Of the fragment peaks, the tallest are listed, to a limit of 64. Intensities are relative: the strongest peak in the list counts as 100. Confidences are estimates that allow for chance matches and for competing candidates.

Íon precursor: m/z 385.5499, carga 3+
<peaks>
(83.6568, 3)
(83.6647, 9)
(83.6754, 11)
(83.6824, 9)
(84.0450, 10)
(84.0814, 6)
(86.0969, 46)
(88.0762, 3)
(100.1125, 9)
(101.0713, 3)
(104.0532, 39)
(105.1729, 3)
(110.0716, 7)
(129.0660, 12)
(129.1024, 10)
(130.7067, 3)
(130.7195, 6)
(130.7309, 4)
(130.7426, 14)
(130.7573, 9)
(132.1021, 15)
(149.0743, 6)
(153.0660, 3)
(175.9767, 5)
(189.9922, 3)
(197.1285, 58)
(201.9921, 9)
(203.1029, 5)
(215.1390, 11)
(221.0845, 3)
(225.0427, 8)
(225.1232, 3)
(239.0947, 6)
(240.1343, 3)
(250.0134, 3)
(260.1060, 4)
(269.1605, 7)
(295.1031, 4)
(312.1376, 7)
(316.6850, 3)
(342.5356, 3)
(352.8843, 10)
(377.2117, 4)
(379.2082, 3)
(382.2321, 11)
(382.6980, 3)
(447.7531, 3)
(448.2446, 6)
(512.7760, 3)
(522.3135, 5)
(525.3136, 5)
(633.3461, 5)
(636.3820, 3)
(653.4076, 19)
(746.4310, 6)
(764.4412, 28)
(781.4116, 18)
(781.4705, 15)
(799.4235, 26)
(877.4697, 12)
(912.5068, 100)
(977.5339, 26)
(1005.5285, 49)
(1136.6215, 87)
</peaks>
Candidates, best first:
  EIMQKKQHL, high, 99%
PTMs: none; Elemental formula: C50H87N15O14S; Theoretical neutral mass: 1153.6278 Da; Precursor error: +0.1 ppm; Share of listed intensity explained: 46%; Cleavages seen: 7 of 8; Source protein: Desmoplakin (DSP, P15924); Location: 1283-1291; Measured neutral mass: 1153.628 Da; Residues whose order the peaks leave open: K6-Q7
Matched peaks:
- immonium E-H2O, 84.0450
- immonium K-NH3, 84.0814
- immonium L/I, 86.0969
- immonium Q, 101.0713
- immonium M, 104.0532
- immonium H, 110.0716
- y1, 132.1021
- a2, 215.1390
- b2-H2O, 225.1232
- internal MQ, 260.1060
- y2, 269.1605
- y8+++, 342.5356
- y3-H2O, 379.2082
- y7-NH3++, 448.2446
- internal KKQH, 522.3135
- y4, 525.3136
- y5-NH3, 636.3820
- y5, 653.4076
- y6-NH3, 764.4412
- y6, 781.4705
- y7, 912.5068
- b8-H2O, 1005.5285

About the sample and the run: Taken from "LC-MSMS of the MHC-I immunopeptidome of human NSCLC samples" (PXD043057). Sampled organism(s): Homo sapiens. Frozen tumor tissue homogenized in CHAPS lysis buffer; MHC I complexes immunoprecipitated with W6/32 antibody beads, acid-eluted, peptides desalted on C18 stage tips; label-free nanoLC-MS/MS (C18, positive mode) on Q Exactive HF or Orbitrap Exploris 480. Sample conditions: material: lung tumor tissue; clinical group: non-small cell lung carcinoma; extract: MHC class I immunoprecipitation (W6/32), eluted peptides. The peptides were measured without protease digestion.